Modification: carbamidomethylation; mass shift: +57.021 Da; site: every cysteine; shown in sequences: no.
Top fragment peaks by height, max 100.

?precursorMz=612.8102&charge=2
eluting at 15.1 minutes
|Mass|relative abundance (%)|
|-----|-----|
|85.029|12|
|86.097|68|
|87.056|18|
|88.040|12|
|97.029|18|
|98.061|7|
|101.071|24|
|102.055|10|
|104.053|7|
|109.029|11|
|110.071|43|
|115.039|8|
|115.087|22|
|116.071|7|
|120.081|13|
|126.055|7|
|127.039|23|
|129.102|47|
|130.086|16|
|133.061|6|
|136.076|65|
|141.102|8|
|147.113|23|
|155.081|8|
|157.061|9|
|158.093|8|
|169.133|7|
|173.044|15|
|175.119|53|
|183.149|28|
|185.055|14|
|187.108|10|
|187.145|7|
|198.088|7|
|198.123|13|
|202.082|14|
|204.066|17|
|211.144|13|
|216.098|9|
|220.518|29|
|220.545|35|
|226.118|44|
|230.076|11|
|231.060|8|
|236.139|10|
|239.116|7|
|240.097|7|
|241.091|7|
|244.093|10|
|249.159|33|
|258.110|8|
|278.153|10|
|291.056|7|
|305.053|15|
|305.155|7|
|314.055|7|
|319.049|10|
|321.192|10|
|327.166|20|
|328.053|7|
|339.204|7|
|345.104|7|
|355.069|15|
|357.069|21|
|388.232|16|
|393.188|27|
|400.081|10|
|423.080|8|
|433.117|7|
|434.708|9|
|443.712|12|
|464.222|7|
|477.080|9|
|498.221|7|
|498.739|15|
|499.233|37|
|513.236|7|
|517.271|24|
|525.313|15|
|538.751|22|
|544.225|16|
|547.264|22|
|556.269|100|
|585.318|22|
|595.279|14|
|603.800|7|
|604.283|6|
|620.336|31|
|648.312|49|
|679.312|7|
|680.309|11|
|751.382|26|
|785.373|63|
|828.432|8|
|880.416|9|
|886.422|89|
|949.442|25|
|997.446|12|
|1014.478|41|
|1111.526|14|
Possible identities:
1) LPQTHMENVR (confidence 0.99)
Chemical formula: C51H85N17O16S
Monoisotopic mass: 1223.6081 Da
Mass error: -1.8 ppm
Bond coverage: 8 of 9
From protein: HECT-type E3 ubiquitin transferase (PF3D7_0826100, Q8IB94)
Observed mass: 1223.606 Da
Order not shown by the fragments: N8-V9
Labelled peaks:
m/z 86.097: imm L/I
m/z 87.056: imm N
m/z 101.071: imm Q
m/z 102.055: imm E
m/z 104.053: imm M
m/z 110.071: imm H
m/z 158.093: y1-NH3
m/z 175.119: y1
m/z 183.149: a2
m/z 198.123: internal PQ-CO
m/z 211.144: b2
m/z 216.098: internal EN-CO
m/z 226.118: internal PQ
m/z 239.116: internal TH
m/z 244.093: internal EN
m/z 321.192: b3-H2O
m/z 327.166: internal PQT
m/z 339.204: b3
m/z 388.232: y3
m/z 393.188: y6++
m/z 434.708: y7-H2O++
m/z 443.712: y7++
m/z 464.222: internal PQTH
m/z 498.739: y8-H2O++
m/z 499.233: y8-NH3++
m/z 517.271: y4
m/z 547.264: y9-H2O++
m/z 556.269: y9++
m/z 603.800: precursor-H2O++
m/z 648.312: y5
m/z 785.373: y6
m/z 886.422: y7
m/z 997.446: y8-NH3
m/z 1014.478: y8
m/z 1111.526: y9

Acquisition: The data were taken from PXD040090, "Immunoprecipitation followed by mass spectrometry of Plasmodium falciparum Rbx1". Organism of origin: Plasmodium falciparum 3D7. Sample details: treatment: Myc-Trap immunoprecipitation; extract: anti-Myc immunoprecipitate eluate. The protease here was trypsin. Instrument: Q Exactive HF; fragmentation: HCD.